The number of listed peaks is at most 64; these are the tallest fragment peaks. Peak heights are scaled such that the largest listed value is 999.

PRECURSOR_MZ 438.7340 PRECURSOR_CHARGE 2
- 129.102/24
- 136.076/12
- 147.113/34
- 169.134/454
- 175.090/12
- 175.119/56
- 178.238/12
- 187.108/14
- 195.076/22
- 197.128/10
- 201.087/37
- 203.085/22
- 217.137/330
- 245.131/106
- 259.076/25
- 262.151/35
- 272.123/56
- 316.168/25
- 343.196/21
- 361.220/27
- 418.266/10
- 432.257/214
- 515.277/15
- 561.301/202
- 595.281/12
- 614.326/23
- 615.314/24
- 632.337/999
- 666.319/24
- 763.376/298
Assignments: 632.337 is y6, 217.137 is a2, 763.376 is y7, 432.257 is y4, 561.301 is y5, 245.131 is b2, 272.123 is int. AEA, 175.119 is y1, 201.087 is int. AE, 262.151 is y2, 361.220 is y3, 316.168 is b3, 615.314 is b6, 614.326 is y6-H2O, 203.085 is int. MA, 187.108 is int. VS, 175.090 is int. MA-CO
Peptide call: LMAEAVSR (prob. 0.99)
Molecular formula: C36H65N11O12S | Monoisotopic mass: 875.4535 Da | Intensity explained: 79% | Bonds covered: 7 of 7 | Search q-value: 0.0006 | Neutral mass: 875.453 Da | Peptide ends: one end was not made by the enzyme | Residues the ladder does not order: none

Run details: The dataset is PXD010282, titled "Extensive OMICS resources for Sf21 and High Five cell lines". Organisms in this study: Spodoptera frugiperda and Trichoplusia ni. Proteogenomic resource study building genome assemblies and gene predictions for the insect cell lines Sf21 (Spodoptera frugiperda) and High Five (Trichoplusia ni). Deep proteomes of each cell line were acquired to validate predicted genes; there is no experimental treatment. Experimental condition: strain: High Five; material: cells; extract: tryptic peptides, high pH reversed-phase prefractionated; method: MaxQuant Andromeda peak list, HCD FTMS. Digestion was done with trypsin. The software merged each recognised isotope cluster into one peak at charge 1.